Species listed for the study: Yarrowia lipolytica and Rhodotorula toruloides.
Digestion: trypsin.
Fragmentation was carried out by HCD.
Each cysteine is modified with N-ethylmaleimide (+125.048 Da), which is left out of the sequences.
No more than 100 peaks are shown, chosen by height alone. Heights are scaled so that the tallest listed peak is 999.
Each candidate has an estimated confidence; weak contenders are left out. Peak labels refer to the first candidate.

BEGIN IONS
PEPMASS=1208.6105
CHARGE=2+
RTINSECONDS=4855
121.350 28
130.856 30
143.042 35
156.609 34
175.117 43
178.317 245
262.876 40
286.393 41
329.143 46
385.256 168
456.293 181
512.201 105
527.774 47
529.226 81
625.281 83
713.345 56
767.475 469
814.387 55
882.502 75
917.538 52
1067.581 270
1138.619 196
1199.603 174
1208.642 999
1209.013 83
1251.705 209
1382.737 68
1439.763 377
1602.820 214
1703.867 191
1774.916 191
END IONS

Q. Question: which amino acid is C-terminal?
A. The residue is arginine (R).

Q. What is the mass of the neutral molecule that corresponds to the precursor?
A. 2415.206 Da, i.e. (m/z − 1.00728) × 2.

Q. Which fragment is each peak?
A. y1 (175.117), y3 (385.256), y4 (456.293), y7 (767.475), y8 (882.502), y10 (1067.581), y11 (1138.619), y12 (1251.705), y13 (1382.737), y14 (1439.763), y15 (1602.820), y16 (1703.867), y17 (1774.916), b3 (329.143), b5 (529.226), b7 (713.345), b8 (814.387), b5-NH3 (512.201), b6-NH3 (625.281), p-H2O²⁺ (1199.603)

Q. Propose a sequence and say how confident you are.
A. QEAEALATYGMLAGQDPTIAPLR [very high]

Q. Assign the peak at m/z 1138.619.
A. It is y11 at m/z 1138.619: the last 11 residues (AGQDPTIAPLR), charge 1+.

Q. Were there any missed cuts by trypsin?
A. Zero missed sites.